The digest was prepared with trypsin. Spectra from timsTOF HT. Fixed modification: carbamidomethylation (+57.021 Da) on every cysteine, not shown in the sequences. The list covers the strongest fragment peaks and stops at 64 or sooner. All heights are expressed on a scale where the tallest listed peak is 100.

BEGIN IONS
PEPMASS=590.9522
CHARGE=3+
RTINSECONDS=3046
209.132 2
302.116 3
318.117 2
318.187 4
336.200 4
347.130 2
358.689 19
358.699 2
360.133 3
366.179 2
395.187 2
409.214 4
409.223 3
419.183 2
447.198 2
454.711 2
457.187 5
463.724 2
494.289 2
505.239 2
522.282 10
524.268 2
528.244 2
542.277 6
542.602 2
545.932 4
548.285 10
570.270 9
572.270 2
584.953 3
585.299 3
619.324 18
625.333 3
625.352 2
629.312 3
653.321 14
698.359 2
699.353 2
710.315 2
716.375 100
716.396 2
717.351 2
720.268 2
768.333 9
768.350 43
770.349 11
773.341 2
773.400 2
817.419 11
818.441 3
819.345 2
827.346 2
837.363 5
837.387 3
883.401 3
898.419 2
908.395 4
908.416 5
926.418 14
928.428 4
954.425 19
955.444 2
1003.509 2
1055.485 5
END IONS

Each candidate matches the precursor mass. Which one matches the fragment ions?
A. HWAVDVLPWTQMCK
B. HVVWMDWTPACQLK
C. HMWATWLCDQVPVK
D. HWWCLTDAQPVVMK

Option B: HVVWMDWTPACQLK. Matches (b and y ions) = 1 for A, 14 for B, 2 for C and 0 for D.

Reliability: 99%
Matched peaks: 318.187 -> b3-H2O, 336.200 -> b3, 358.689 -> y6(2+), 360.133 -> internal ACQ, 409.214 -> y7(2+), 457.187 -> internal PACQ, 494.289 -> a4, 522.282 -> b4, 528.244 -> b8(2+), 548.285 -> y4, 570.270 -> internal PACQL, 584.953 -> parent-H2O(3+), 619.324 -> y5, 653.321 -> b5, 699.353 -> y6-NH3, 716.375 -> y6, 768.350 -> b6, 817.419 -> y7, 954.425 -> b7, 1003.509 -> y8, 1055.485 -> b8